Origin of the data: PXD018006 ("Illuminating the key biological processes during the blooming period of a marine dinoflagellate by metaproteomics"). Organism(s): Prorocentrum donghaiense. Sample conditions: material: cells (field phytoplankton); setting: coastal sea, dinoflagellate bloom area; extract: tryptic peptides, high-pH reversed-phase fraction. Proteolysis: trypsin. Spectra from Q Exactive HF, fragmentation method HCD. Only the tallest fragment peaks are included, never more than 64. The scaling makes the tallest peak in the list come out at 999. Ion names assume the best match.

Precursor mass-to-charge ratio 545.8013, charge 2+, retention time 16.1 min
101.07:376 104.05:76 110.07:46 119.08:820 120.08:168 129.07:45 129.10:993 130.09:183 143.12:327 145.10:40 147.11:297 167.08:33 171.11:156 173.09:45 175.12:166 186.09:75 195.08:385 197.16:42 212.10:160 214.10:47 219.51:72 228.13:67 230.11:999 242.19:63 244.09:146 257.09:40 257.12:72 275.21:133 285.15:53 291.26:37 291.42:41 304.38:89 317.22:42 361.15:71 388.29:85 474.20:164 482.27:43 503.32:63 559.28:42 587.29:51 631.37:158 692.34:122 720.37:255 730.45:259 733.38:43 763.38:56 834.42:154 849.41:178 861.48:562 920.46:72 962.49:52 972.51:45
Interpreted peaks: 101.07 = imm. Q | 104.05 = imm. M | 129.10 = y1-H2O | 130.09 = y1-NH3 | 147.11 = y1 | 212.10 = b2-H2O | 230.11 = b2 | 275.21 = y2 | 361.15 = b3 | 388.29 = y3 | 474.20 = internal MVQD | 503.32 = y4 | 631.37 = y5 | 730.45 = y6 | 861.48 = y7 | 972.51 = y8-NH3
Suggested sequence: TQMVQDLKK [almost certain]
Elemental formula: C46H83N13O15S | Calculated monoisotopic mass: 1089.5852 Da | Matched intensity: 52% | From protein: Nuclear segregation protein (PCOR1329_LOCUS38353, A0ABN9TEJ8) | Observed mass: 1089.588 Da | Order taken from the database: T1-Q2